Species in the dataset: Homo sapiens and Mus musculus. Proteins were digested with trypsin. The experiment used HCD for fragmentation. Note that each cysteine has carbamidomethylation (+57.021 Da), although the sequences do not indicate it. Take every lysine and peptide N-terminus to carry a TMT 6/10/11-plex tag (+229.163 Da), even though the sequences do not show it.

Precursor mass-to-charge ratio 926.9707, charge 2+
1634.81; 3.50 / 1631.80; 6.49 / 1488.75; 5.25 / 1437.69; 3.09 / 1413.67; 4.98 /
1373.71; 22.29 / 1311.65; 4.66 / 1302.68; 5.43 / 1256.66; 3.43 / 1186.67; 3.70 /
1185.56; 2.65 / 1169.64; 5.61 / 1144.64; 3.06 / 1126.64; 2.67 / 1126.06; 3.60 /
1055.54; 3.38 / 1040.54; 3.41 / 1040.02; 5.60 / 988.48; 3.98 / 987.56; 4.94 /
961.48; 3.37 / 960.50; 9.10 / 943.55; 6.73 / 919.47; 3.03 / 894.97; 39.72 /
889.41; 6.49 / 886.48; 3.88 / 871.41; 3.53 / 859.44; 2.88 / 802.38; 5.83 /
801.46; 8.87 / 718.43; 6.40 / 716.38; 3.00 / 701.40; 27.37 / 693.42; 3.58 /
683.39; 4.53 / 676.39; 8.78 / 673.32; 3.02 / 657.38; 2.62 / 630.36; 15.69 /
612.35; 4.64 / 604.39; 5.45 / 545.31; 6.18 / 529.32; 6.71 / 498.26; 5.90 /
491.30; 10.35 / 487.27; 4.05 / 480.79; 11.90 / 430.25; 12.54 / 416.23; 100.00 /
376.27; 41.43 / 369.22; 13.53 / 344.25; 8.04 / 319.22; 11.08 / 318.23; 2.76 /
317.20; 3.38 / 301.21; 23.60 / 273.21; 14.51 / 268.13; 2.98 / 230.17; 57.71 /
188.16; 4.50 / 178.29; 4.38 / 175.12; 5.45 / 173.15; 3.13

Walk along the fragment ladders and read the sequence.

The precursor m/z of 926.9707 at charge 2+ translates to a neutral mass of 1851.927 Da.

y series (read from the C-terminus; start 19.018, water plus a proton):
y1 376.27: +357.25 = K(+229.16)
y2 491.30: +115.03 = D
y3 604.39: +113.09 = L/I
y4 718.43: +114.04 = N
MH+ minus the last y ion: 1134.50 = residues not identified by this step

Reading from the N-terminal end, the b series starts at a proton (1.007):
b1 301.21: +300.20 = A with the terminal +229.16
b2 416.23: +115.02 = possibly D
b3 487.27: +71.04 = A
b ion 802.38: +315.11 = possibly E + W
b ion 889.41: +87.03 = S
b ion 988.48: +99.07 = V

From b 988.48, y 718.43 and the neutral mass: 147.03 = M(+15.99)

These steps get as far as A[115.02]A[315.11]SVM[+15.9949]NLDK, leaving the gaps open. Any L could be I.

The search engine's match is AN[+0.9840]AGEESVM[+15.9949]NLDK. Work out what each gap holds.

Gap 115.02 -> N[+0.9840] (115.027)
Gap 315.11 -> GEE (315.107)
Calculated mass 1851.929 Da; observed 1851.927 Da.

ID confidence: 99%
Assignments:
ion	m/z
b2	416.23
whole tag	230.17
y1	376.27
prec-CH4SO 2+	894.97
y4-NH3	701.40
b1	301.21
y11-CH4SO	1373.71
a1	273.21
y2	491.30
y5-CH4SO	801.46
b7	889.41
y4	718.43
b6	802.38
y3	604.39
y10-CH4SO	1302.68
b12-CH4SO	1413.67
y7-CH4SO	987.56
b3	487.27
b8	988.48
b10-CH4SO	1185.56